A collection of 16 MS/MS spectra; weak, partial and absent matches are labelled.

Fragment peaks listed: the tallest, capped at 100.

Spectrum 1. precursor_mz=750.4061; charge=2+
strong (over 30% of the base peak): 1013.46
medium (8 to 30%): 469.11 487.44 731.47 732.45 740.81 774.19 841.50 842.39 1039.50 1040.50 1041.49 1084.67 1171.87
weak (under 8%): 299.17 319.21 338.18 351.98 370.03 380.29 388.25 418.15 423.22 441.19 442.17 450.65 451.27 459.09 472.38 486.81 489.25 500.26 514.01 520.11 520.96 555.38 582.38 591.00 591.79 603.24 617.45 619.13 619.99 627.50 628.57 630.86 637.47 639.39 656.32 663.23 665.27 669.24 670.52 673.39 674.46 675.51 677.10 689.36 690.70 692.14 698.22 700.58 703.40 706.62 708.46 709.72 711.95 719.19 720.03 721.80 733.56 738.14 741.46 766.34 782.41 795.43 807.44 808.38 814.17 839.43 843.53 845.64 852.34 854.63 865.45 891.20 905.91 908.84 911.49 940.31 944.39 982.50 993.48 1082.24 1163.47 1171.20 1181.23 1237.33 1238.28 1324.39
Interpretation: AVSASAPAAATIAVGDK 0.99
Matched peaks: 319.21 (y3); 418.15 (y4); 489.25 (y5); 703.40 (y7); 845.64 (y9); 1013.46 (y11); 1084.67 (y12); 1171.87 (y13); 487.44 (b6); 469.11 (b6-H2O); 637.47 (b8-H2O); 708.46 (b9-H2O)

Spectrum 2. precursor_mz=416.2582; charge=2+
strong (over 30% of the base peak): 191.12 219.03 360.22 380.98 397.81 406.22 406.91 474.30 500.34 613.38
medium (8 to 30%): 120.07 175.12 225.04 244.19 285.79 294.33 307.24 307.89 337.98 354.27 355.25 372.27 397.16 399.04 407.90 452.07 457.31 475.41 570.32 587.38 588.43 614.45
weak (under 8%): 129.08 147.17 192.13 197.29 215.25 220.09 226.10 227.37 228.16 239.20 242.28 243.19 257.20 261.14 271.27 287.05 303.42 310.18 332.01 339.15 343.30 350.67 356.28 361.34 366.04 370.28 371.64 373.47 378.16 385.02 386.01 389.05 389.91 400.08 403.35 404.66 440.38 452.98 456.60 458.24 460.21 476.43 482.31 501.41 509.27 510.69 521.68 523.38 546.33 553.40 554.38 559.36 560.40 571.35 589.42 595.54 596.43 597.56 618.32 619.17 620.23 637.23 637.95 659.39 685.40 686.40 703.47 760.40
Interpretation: AFLKQPK 0.90
Matched peaks: 147.17 (y1); 244.19 (y2); 372.27 (y3); 500.34 (y4); 613.38 (y5); 307.24 (y5 2+); 760.40 (y6); 380.98 (y6 2+); 219.03 (b2); 588.43 (b5); 685.40 (b6); 129.08 (y1-H2O); 354.27 (y3-H2O); 355.25 (y3-NH3); 482.31 (y4-H2O); 570.32 (b5-H2O); 191.12 (a2); 560.40 (a5); 406.91 (p-H2O 2+); 120.07 (F immonium); 356.28 (y3-NH3 M+1); 373.47 (y3 M+1); 501.41 (y4 M+1); 589.42 (b5 M+1); 614.45 (y5 M+1); 686.40 (b6 M+1)

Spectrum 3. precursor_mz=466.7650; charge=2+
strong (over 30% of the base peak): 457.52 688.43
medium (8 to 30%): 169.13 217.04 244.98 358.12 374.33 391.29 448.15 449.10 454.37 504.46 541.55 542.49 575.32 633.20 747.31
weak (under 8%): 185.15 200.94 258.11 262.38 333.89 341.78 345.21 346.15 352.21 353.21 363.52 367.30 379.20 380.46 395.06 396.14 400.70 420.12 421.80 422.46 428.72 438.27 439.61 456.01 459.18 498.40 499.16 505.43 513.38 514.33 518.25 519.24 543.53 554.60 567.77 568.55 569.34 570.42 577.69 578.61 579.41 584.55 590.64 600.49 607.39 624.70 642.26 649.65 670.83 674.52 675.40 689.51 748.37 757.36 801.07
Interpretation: IMLALESR 0.70
Matched peaks: 391.29 (y3); 504.46 (y4); 575.32 (y5); 688.43 (y6); 358.12 (b3); 374.33 (y3-NH3); 217.04 (a2); 244.98 (b2 or y2-NH3); 457.52 (p-H2O 2+); 505.43 (y4 M+1); 689.51 (y6 M+1)

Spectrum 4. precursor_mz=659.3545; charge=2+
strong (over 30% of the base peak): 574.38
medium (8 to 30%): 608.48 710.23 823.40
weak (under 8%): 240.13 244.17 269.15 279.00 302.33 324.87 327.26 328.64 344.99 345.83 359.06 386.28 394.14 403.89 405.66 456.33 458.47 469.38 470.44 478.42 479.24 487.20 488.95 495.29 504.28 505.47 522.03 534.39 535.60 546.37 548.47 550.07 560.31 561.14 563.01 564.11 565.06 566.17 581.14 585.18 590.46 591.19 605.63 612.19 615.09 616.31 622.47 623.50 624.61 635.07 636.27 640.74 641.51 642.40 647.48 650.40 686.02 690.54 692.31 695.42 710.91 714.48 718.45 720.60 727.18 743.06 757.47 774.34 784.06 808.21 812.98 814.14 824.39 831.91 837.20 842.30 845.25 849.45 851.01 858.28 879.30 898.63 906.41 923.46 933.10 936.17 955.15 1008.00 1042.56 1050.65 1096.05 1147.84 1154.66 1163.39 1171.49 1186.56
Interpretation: GLPNIISPSYEK 0.98
Matched peaks: 710.23 (y6); 823.40 (y7); 574.38 (y10 2+); 495.29 (b5); 608.48 (b6); 695.42 (b7); 1042.56 (b10); 478.42 (b5-NH3); 650.40 (p-H2O 2+); 824.39 (y7 M+1)

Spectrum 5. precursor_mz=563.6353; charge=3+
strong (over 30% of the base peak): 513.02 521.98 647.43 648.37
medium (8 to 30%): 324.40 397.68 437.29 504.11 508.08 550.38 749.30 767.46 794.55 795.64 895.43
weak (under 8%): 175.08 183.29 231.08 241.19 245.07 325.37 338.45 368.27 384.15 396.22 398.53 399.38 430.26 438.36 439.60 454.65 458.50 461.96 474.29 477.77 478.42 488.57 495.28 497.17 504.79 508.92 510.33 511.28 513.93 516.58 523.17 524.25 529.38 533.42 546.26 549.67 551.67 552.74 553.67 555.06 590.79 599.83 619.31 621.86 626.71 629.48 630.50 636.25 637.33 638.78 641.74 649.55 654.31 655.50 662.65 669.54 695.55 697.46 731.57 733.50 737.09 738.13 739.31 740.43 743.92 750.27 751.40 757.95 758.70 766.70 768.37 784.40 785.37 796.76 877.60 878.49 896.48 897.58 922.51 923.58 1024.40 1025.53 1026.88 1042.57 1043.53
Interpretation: (pyro)-QFHNGSIKFPLVYR 0.98
Matched peaks: 437.29 (y3); 550.38 (y4); 647.43 (y5); 324.40 (y5 2+); 794.55 (y6); 397.68 (y6 2+); 922.51 (y7); 461.96 (y7 2+); 396.22 (b3); 510.33 (b4); 654.31 (b6); 767.46 (b7); 895.43 (b8); 1042.57 (b9); 521.98 (b9 2+); 636.25 (b6-H2O); 878.49 (b8-NH3); 513.02 (b9-H2O 2+); 231.08 (a2); 368.27 (a3); 438.36 (y3 M+1); 511.28 (b4 M+1); 648.37 (y5 M+1); 655.50 (b6 M+1); 768.37 (b7 M+1); 795.64 (y6 M+1); 896.48 (b8 M+1); 1043.53 (b9 M+1)

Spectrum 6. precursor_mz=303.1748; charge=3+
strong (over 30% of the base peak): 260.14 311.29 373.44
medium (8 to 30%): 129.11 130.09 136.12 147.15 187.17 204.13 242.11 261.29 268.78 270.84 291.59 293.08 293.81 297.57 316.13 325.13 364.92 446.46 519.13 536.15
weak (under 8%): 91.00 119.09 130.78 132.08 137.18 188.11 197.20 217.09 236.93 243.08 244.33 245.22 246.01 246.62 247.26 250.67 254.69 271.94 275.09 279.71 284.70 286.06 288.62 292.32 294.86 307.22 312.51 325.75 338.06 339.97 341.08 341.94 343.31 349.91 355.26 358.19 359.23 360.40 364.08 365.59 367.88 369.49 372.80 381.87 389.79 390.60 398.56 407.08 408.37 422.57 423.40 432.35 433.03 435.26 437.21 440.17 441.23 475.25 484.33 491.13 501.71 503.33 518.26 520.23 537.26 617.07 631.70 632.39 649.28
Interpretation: no reliable match

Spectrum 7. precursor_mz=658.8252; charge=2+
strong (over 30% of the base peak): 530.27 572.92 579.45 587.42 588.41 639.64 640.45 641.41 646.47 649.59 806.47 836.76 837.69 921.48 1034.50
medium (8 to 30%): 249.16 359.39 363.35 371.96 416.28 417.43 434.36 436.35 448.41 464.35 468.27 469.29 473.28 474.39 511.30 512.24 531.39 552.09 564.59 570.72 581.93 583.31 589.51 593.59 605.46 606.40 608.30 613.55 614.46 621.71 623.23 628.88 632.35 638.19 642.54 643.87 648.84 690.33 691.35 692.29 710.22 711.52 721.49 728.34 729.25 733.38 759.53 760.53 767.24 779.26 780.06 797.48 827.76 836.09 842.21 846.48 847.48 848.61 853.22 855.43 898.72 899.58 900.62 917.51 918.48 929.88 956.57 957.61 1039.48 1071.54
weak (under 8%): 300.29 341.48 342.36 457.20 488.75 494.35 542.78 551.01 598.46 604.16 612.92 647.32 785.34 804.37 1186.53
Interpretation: GPQLDNLDTSTR 0.98
Matched peaks: 363.35 (y3); 464.35 (y4); 579.45 (y5); 692.29 (y6); 806.47 (y7); 921.48 (y8); 1034.50 (y9); 581.93 (y10 2+); 511.30 (b5); 494.35 (b5-NH3); 608.30 (b6-NH3); 721.49 (b7-NH3); 649.59 (p-H2O 2+)

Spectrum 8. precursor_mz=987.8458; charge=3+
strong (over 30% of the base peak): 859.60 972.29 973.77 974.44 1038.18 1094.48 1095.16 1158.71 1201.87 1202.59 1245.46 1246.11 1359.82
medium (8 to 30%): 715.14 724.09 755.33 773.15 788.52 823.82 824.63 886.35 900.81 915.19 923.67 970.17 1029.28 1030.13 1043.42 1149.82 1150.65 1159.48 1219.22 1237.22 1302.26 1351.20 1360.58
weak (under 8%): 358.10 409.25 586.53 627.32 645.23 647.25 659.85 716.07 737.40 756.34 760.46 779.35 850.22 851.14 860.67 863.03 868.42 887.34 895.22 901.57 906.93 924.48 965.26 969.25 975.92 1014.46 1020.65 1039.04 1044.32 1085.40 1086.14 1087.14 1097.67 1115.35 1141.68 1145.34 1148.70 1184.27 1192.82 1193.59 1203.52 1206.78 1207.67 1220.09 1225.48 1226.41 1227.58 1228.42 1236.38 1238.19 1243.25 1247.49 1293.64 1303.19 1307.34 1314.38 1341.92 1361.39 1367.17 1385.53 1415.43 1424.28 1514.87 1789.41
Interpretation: IEDLSSQLQTQAAEQFKAPDLSNVISK at M+1 0.90
Matched peaks: 647.25 (y6); 760.46 (y7); 972.29 (y9); 724.09 (y13 2+); 788.52 (y14 2+); 823.82 (y15 2+); 859.60 (y16 2+); 923.67 (y17 2+); 974.44 (y18 2+); 1038.18 (y19 2+); 1094.48 (y20 2+); 1158.71 (y21 2+); 1202.59 (y22 2+); 1246.11 (y23 2+); 1302.26 (y24 2+); 1359.82 (y25 2+); 1424.28 (y26 2+); 358.10 (b3); 645.23 (b6); 886.35 (b8); 1014.46 (b9); 1514.87 (b14); 715.14 (y13-H2O 2+); 1029.28 (y19-H2O 2+); 1149.82 (y21-H2O 2+); 627.32 (b6-H2O); 755.33 (b7-H2O); 773.15 (b7 or y21 3+); 1043.42 (y10 or b19 2+); 887.34 (b8 M+1)

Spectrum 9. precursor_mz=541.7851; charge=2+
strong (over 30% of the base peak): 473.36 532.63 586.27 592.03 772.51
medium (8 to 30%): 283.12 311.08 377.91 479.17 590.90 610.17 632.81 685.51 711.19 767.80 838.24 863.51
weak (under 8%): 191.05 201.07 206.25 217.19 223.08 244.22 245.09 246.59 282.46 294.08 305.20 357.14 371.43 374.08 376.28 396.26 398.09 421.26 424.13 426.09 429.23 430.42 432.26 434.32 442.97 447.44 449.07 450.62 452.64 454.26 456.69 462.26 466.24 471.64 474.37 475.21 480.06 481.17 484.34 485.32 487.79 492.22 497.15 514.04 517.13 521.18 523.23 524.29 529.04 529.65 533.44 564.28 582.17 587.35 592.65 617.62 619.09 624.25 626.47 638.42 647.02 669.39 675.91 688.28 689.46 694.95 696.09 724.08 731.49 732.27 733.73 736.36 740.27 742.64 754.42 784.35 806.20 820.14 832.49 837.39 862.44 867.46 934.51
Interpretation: FYSVIPGGSR 0.85
Matched peaks: 376.28 (y4); 473.36 (y5); 586.27 (y6); 685.51 (y7); 772.51 (y8); 311.08 (b2); 244.22 (y2-H2O); 377.91 (y8-H2O 2+); 479.17 (b4-H2O); 689.46 (b6-H2O); 283.12 (a2); 532.63 (p-H2O 2+); 474.37 (y5 M+1); 480.06 (b4-H2O M+1); 587.35 (y6 M+1)

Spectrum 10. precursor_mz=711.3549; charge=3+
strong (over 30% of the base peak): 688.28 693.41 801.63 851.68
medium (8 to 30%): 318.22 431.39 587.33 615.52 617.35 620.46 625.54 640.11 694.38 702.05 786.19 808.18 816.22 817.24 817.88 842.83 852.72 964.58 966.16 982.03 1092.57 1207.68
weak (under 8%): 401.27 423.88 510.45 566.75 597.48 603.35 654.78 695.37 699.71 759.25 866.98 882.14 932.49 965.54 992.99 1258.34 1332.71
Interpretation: SDDISYSDLHVGDIIAGQVK 0.95
Matched peaks: 431.39 (y4); 615.52 (y6); 625.54 (y12 2+); 808.18 (y15 2+); 318.22 (b3); 759.25 (b14 2+); 816.22 (b15 2+); 597.48 (y6-H2O); 842.83 (y16-H2O 2+ or b16-H2O 2+); 851.68 (y16 2+ or b16 2+)

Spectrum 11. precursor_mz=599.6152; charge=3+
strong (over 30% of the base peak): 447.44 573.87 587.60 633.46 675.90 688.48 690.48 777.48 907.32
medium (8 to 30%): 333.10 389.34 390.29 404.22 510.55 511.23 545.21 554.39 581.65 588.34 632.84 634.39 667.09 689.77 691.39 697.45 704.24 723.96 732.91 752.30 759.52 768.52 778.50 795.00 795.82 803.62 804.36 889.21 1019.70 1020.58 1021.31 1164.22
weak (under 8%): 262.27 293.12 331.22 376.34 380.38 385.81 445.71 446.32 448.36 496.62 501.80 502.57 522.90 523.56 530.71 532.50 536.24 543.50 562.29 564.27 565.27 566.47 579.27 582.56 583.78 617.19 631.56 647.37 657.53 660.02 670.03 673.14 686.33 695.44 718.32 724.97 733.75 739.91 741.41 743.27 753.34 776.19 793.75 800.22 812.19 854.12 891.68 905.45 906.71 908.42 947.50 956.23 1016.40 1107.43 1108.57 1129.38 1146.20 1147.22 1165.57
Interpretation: DKFELGSEAREMPC(cam)K 0.65
Matched peaks: 404.22 (y3); 446.32 (y7 2+); 1020.58 (y8); 511.23 (y8 2+); 554.39 (y9 2+); 704.24 (y12 2+); 633.46 (b5); 690.48 (b6); 389.34 (b7 2+); 697.45 (b12 2+); 647.37 (y5-NH3); 573.87 (y10-H2O 2+); 768.52 (y13-H2O 2+); 688.48 (b12-H2O 2+); 777.48 (b7 or y13 2+); 634.39 (b5 M+1); 691.39 (b6 M+1)

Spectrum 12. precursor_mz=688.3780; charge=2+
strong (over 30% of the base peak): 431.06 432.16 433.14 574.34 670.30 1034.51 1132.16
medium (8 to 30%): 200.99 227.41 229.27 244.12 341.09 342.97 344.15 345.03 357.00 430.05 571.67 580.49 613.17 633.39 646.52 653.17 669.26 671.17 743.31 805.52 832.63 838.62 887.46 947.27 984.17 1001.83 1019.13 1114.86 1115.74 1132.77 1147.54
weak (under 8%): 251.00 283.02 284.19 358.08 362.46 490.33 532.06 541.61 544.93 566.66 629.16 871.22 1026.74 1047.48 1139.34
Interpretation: DILSNFDTLLPK 0.85
Matched peaks: 244.12 (y2); 357.00 (y3); 947.27 (y8); 1034.51 (y9); 1147.54 (y10); 574.34 (y10 2+); 1019.13 (b9); 1132.16 (b10); 669.26 (y6-NH3); 200.99 (a2); 358.08 (y3 M+1)

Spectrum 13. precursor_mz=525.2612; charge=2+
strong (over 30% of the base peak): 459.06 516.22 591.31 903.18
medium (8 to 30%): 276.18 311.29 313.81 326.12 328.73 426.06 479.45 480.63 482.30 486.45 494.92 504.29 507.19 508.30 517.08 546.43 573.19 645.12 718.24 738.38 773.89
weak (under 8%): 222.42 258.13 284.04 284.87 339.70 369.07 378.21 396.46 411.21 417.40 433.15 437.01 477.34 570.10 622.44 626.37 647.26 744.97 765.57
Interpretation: (pyro)-QSIFSDLEK 0.85
Matched peaks: 276.18 (y2); 504.29 (y4); 591.31 (y5); 738.38 (y6); 459.06 (b4); 546.43 (b5); 903.18 (b8); 258.13 (y2-H2O); 284.04 (a3); 516.22 (p-H2O 2+)

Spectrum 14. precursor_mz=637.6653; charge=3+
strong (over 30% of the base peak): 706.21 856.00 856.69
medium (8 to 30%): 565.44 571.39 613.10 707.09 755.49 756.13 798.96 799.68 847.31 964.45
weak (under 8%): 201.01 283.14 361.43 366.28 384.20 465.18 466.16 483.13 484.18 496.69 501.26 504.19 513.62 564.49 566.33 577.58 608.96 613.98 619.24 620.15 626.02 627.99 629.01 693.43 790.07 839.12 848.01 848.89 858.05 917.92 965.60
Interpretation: SLNSVWAQHLSEEVRR 0.90
Matched peaks: 577.58 (y9 2+); 613.10 (y10 2+); 706.21 (y11 2+); 755.49 (y12 2+); 798.96 (y13 2+); 856.00 (y14 2+); 571.39 (y14 3+); 608.96 (y15 3+); 483.13 (b5-H2O); 847.31 (y14-H2O 2+ or y14-NH3 2+); 484.18 (b5-H2O M+1)

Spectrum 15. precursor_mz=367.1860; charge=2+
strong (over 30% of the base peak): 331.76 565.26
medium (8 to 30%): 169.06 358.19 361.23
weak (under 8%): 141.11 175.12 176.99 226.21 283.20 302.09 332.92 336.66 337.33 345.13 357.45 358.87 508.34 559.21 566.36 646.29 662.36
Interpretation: APGFGER 0.85
Matched peaks: 175.12 (y1); 361.23 (y3); 508.34 (y4); 565.26 (y5); 662.36 (y6); 331.76 (y6 2+); 169.06 (b2); 226.21 (b3); 141.11 (a2); 345.13 (a4); 358.19 (p-H2O 2+); 566.36 (y5 M+1)

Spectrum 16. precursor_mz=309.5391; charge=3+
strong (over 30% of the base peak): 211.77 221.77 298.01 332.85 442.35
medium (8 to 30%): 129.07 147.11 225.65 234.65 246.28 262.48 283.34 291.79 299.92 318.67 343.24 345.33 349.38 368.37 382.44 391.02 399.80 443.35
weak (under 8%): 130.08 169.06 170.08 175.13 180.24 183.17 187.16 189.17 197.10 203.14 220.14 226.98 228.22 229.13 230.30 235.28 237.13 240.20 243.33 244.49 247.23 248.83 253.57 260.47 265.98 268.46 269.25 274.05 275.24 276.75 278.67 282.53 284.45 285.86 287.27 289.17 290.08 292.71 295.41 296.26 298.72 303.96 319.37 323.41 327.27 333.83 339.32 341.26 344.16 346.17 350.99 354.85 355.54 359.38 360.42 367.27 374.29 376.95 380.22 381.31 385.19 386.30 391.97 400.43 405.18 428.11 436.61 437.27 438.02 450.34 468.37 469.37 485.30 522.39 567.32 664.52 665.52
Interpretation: KKVEPVVK 0.98
Matched peaks: 147.11 (y1); 246.28 (y2); 345.33 (y3); 442.35 (y4); 221.77 (y4 2+); 399.80 (y7 2+); 485.30 (b4); 291.79 (b5 2+); 129.07 (y1-H2O or b2 2+); 391.02 (b7 2+ or y7-H2O 2+); 443.35 (y4 M+1)

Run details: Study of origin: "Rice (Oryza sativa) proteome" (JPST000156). In terms of species, the sample is from Oryza sativa. The digest was prepared with trypsin. Acquired on LTQ Orbitrap. Fragment m/z values are accurate only to about 0.5.